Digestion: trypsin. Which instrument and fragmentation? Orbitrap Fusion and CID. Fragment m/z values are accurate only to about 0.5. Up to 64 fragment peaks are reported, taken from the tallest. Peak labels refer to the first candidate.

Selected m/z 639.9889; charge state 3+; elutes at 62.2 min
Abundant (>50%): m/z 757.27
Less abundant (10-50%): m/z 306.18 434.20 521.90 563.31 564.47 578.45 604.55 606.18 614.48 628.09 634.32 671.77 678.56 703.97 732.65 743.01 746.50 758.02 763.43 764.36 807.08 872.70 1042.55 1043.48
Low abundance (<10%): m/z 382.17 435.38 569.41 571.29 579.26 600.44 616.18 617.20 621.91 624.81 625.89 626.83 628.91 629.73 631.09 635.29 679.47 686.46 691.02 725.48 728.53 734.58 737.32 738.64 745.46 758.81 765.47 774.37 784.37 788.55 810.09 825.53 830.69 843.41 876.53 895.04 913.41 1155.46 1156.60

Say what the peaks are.
306.18  y2
434.20  y3
563.31  y4
634.32  y5
763.43  y6
382.17  y6++
876.53  y7
810.09  y13++
784.37  b7
913.41  b8
1042.55  b9
521.90  b9++
578.45  b10++
678.56  b12++
743.01  b13++
807.08  b14++
872.70  b15++
745.46  y6-H2O
617.20  y10++ or y5-NH3
435.38  y3 iso1
635.29  y5 iso1
764.36  y6 iso1
1043.48  b9 iso1

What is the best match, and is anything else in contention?
DALQEKVEEIEAEQMR
Match confidence: firm, 99%
Alternative assignments: n/a